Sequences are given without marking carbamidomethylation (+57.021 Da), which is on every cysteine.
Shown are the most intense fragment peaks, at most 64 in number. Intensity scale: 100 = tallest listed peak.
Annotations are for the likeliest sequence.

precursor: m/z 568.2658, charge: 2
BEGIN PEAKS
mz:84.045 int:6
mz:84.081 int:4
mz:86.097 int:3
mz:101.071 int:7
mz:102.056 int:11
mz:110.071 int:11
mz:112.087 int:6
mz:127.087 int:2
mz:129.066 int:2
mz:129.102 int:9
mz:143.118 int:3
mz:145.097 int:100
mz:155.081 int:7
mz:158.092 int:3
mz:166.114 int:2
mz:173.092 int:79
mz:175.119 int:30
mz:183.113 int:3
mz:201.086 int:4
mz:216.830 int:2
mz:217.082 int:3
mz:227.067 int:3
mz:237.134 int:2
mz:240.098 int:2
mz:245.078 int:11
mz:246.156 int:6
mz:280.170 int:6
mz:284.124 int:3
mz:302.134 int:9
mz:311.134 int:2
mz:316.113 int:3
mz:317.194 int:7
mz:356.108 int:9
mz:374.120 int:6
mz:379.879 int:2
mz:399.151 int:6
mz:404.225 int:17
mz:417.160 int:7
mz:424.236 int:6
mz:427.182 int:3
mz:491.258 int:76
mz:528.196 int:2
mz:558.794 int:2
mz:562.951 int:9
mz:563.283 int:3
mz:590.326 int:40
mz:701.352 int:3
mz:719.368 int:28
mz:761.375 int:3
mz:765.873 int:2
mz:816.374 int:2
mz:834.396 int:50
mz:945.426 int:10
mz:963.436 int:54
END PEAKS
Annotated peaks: 175.119 is y1; 246.156 is y2; 317.194 is y3; 404.225 is y4; 491.258 is y5; 590.326 is y6; 719.368 is y7; 834.396 is y8; 963.436 is y9; 173.092 is b2; 302.134 is b3; 417.160 is b4; 158.092 is y1-NH3; 701.352 is y7-H2O; 945.426 is y9-H2O; 155.081 is b2-H2O; 284.124 is b3-H2O; 399.151 is b4-H2O; 528.196 is b5-H2O; 145.097 is a2; 201.086 is int AE; 217.082 is int ED-CO; 227.067 is int ED-H2O; 245.078 is int ED; 316.113 is int AED; 356.108 is int EDE-H2O; 374.120 is int EDE; 84.045 is imm E-H2O; 102.056 is imm E; 112.087 is imm R-NH3
Suggested sequence: TAEDEVSSAAR (0.99)
Molecular formula: C44H74N14O21
Calculated monoisotopic mass: 1134.5153 Da
Error: +1.5 ppm
From protein: Methyltransferase (FRAAL4035, Q0RIJ1)
Organism: Frankia alni
Measured neutral mass: 1134.517 Da
Termini: one end was not made by the enzyme
Order not fixed by the main ion series: T1-A2

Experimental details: Sample: Frankia alni ACN14a. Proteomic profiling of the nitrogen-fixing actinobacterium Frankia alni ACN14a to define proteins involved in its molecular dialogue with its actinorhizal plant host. Sample details: strain: ACN14a. The enzyme used for digestion was trypsin. The instrument was Q Exactive.